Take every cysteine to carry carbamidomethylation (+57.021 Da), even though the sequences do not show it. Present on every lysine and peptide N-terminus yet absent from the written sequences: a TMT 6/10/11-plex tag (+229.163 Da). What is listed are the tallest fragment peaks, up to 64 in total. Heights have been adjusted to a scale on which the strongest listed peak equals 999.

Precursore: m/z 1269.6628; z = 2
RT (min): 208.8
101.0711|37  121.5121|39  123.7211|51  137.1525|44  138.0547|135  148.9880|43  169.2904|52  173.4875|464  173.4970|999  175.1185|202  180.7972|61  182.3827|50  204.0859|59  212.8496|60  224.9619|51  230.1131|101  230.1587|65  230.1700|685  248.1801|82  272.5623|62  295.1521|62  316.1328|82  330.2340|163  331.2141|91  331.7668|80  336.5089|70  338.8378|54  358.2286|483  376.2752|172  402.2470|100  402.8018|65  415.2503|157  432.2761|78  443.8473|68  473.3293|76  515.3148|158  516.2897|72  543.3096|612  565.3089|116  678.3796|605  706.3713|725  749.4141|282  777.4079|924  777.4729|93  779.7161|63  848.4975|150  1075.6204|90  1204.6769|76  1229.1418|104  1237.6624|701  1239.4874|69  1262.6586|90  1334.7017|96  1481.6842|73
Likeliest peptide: QGQYAPM(+15.99)AIEEQVAVIYAGVR (confidence 99%)
Modifications: oxidation on M7
Molecular formula: C110[13C]4H181N28[15N]O34S
Theoretical neutral mass: 2537.3151 Da
Mass error: -1.6 ppm
Explained intensity: 63%
Bond coverage: 12 of 20
Measured neutral mass: 2537.311 Da
Fragment ions: 101.0711 -> Q immonium, 175.1185 -> y1, 230.1700 -> tag ion, 316.1328 -> internal APM(+15.99), 330.2340 -> a1, 331.2141 -> y3, 358.2286 -> b1, 402.2470 -> y4, 415.2503 -> b2, 515.3148 -> a3, 543.3096 -> b3, 565.3089 -> y5, 678.3796 -> a4, 706.3713 -> b4, 749.4141 -> a5, 777.4079 -> b5, 848.4975 -> y8, 1075.6204 -> y10, 1204.6769 -> y11, 1237.6624 -> precursor-CH4SO++

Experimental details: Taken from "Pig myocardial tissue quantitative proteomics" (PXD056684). The sample was prepared from Sus scrofa domesticus. The study asks how low cumulative doses of doxorubicin affect the myocardium of pigs with pre-existing left ventricular pressure overload from aortic banding. Sixteen pigs were split into control, doxorubicin, banding and banding plus doxorubicin groups, and the heart tissue was analysed by TMT10plex quantitative proteomics, with groups mixed within each multiplex run. Conditions of this sample: strain: Large White; material: myocardial tissue. Protease: trypsin. Recorded with HCD fragmentation (instrument: Orbitrap Fusion).